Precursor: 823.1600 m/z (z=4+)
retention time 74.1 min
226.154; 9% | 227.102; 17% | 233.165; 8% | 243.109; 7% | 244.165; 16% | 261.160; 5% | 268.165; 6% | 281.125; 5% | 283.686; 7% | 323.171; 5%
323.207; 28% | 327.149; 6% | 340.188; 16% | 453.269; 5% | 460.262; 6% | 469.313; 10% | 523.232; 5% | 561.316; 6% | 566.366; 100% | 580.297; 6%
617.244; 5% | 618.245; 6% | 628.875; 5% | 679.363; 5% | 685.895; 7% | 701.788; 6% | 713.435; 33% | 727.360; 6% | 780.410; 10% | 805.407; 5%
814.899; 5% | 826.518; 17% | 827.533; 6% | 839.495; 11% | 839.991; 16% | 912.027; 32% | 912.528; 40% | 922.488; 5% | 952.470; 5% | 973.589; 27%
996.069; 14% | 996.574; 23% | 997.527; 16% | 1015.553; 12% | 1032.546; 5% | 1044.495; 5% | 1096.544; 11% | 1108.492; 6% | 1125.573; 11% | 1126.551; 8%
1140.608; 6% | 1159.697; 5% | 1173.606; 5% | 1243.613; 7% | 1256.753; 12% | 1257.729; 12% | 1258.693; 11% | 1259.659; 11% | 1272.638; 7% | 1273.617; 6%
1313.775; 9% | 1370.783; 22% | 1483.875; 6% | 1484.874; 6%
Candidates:
1. (+42.01)-C(+57.02)DKTHTC(+57.02)PPC(+57.02)PAPELLGGPSVFLFPPKPK | very likely
Modifications: acetylation on the N-terminus, carbamidomethylation on C1, carbamidomethylation on C7 and carbamidomethylation on C10 | Monoisotopic mass: 3288.6134 Da | Precursor mass error: -0.8 ppm | Bond coverage: 12 of 28 | Measured neutral mass: 3288.611 Da | Stretches of unproven order: C1-C10, P11-A12, P13-L15, S20-V21, P26-K27, P28-K29
Peak identities: 226.154 -> y2-H2O; 227.102 -> int. PE; 233.165 -> int. FL-CO; 244.165 -> y2; 261.160 -> int. FL; 283.686 -> y5(2+); 323.207 -> int. PPK; 340.188 -> int. PEL; 453.269 -> int. PELL; 469.313 -> y4; 523.232 -> int. PPC(+57.02)PA; 566.366 -> y5; 628.875 -> y11(2+); 685.895 -> y13(2+); 713.435 -> y6; 826.518 -> y7; 912.027 -> y17(2+); 912.528 -> y17(2+)+i; 973.589 -> y8; 996.069 -> y19(2+); 996.574 -> y19(2+)+i; 1159.697 -> y10; 1370.783 -> y13; 1483.875 -> y14; 1484.874 -> y14+i

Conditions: This one is from Homo sapiens. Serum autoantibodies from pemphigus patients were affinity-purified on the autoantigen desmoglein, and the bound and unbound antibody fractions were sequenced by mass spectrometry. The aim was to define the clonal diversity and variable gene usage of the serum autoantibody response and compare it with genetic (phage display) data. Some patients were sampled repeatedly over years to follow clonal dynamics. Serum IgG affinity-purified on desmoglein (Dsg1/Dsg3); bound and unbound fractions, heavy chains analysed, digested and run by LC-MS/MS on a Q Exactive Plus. Recorded for this sample: material: serum antibodies; clinical group: pemphigus; extract: desmoglein affinity-purified (bound) fraction; method: LC-MS/MS, Q Exactive Plus. The experiment used HCD for fragmentation.